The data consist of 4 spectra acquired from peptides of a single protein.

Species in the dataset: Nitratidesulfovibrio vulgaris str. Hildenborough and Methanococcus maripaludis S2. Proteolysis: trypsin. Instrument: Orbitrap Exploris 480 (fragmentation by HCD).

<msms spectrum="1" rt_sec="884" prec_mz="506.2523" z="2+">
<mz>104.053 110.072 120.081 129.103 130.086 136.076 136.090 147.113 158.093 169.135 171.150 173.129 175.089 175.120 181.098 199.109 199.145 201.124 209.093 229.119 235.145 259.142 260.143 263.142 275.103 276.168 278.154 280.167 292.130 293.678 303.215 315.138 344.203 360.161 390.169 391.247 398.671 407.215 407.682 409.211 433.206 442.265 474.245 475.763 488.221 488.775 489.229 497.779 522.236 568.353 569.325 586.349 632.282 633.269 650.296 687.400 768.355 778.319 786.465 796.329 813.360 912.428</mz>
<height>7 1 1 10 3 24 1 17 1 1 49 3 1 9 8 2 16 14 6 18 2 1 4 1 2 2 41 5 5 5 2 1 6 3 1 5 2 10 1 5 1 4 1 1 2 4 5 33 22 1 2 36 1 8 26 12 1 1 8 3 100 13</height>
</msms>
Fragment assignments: 175.120 y1+ +R, 276.168 y2+ +T, 522.236 y4+ +DM, 650.296 y5+ +Q, 813.360 y6+ +Y, 912.428 y7+ +V, 199.145 b2+ +VV, 158.093 y1-NH3+, 259.142 y2-NH3+, 632.282 y5-H2O+, 633.269 y5-NH3+, 796.329 y6-NH3+, 398.671 y6-NH3++, 171.150 a2+, 235.145 VY-CO internal, 263.142 VY internal, 292.130 YQ internal, 104.053 imm. M, 136.076 imm. Y
Peptide: VVYQDMTR (firm)

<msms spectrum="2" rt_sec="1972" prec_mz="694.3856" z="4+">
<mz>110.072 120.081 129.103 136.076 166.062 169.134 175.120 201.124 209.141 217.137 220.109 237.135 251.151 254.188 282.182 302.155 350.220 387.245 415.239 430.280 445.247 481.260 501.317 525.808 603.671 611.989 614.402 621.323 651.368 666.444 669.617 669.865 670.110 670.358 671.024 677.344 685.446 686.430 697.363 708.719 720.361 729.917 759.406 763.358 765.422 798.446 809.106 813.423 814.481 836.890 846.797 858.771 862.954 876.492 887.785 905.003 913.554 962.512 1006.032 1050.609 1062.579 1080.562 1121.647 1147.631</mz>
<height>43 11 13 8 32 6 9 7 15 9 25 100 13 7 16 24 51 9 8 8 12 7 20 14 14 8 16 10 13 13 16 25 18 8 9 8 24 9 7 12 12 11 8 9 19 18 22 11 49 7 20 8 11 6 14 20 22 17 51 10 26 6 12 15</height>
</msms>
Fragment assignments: 175.120 y1+ +R, 430.280 y4+ +LAA, 501.317 y5+ +A, 614.402 y6+ +L, 685.446 y7+ +A, 814.481 y8+ +E, 913.554 y9+ +V, 1050.609 y10+ +H, 525.808 y10++, 1121.647 y11+ +A, 729.917 y14++ +SHI, 798.446 y15++ +H, 876.492 y17++ +GV, 905.003 y18++ +G, 603.671 y18+++, 962.512 y19++ +D, 1006.032 y20++ +S, 671.024 y20+++, 1062.579 y21++ +L, 708.719 y21+++, 1147.631 y23++ +GL, 765.422 y23+++, 809.106 y24+++ +M, 846.797 y25+++ +L, 669.617 y26++++ +H, 237.135 b2+ +VH, 350.220 b3+ +L, 481.260 b4+ +M, 651.368 b6+ +GL, 1080.562 b11+, 862.954 b17++, 621.323 b18+++ +H, 697.363 b20+++ +VE, 209.141 a2+, 201.124 LS internal, 251.151 HL internal, 302.155 LMG internal, 415.239 LMGL internal, 110.072 imm. H, 669.865 y26++++ M+1, 670.110 y26++++ M+2, 670.358 y26++++ M+3
Peptide: VHLMGLLSDGGVHSHIAHVEALALAAR (firm)

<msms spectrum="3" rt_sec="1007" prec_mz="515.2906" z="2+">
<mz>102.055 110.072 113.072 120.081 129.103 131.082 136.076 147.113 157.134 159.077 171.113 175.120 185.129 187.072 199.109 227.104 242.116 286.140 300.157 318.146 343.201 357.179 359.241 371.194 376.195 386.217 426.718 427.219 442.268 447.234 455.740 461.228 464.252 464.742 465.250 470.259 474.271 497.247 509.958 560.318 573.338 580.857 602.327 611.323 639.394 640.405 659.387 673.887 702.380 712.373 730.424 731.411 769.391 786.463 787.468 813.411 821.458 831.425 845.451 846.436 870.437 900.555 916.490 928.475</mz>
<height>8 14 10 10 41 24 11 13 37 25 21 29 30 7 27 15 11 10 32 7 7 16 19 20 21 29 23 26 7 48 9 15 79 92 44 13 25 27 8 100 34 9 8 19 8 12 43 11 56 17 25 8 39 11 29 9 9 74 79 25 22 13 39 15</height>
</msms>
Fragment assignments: 175.120 y1+ +R, 376.195 y4+ +SGG, 447.234 y5+ +A, 560.318 y6+ +L, 659.387 y7+ +V, 730.424 y8+ +A, 845.451 y9+ +D, 916.490 y10+ +A, 185.129 b2+ +IA, 300.157 b3+ +D, 371.194 b4+ +A, 470.259 b5+ +V, 157.134 a2+, 343.201 a4+, 442.268 a5+, 286.140 DAV internal, 357.179 ADAV internal
Peptide: IADAVLASGGR (firm)

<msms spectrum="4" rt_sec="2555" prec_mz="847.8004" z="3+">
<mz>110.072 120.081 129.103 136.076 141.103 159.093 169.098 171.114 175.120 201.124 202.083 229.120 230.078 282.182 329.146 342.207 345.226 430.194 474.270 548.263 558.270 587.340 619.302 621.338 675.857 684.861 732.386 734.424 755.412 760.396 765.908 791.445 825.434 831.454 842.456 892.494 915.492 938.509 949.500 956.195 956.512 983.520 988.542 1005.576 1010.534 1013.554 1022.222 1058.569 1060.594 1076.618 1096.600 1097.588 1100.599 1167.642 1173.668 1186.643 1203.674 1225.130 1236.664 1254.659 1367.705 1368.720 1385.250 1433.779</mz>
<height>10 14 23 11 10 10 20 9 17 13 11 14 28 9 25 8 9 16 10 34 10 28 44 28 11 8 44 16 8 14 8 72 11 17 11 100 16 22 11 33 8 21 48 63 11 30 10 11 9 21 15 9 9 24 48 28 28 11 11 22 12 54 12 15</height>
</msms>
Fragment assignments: 175.120 y1+ +R, 345.226 y3+ +AV, 474.270 y4+ +E, 621.338 y5+ +F, 734.424 y6+ +L, 791.445 y7+ +G, 892.494 y8+ +T, 1005.576 y9+ +L, 1076.618 y10+ +A, 1173.668 y11+ +P, 587.340 y11++, 1100.599 y21++, 229.120 b2+ +ID, 342.207 b3+ +I, 983.520 b9+, 1096.600 b10+ +L, 1167.642 b11+ +A, 1368.720 b13+ +SN, 684.861 b13++, 988.542 y9-NH3+, 1236.664 b12-H2O+, 675.857 b13-H2O++, 760.396 b15-NH3++, 201.124 a2+, 141.103 PA-CO internal, 169.098 PA internal, 171.114 AV internal, 202.083 SN internal, 282.182 PAL internal, 120.081 imm. F
Peptide: IDIAVERGELASNPALTGLFEAVR (firm)

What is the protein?
2,3-bisphosphoglycerate-independent phosphoglycerate mutase (gpmI, Q72BL6, Nitratidesulfovibrio vulgaris).

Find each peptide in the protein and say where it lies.
VVYQDMTR (74-81), IDIAVERGELASNPALTGLFEAVR (82-105), VHLMGLLSDGGVHSHIAHVEALALAAR (111-137), IADAVLASGGR (426-436).

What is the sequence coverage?
14% of the sequence (70 out of 511 residues).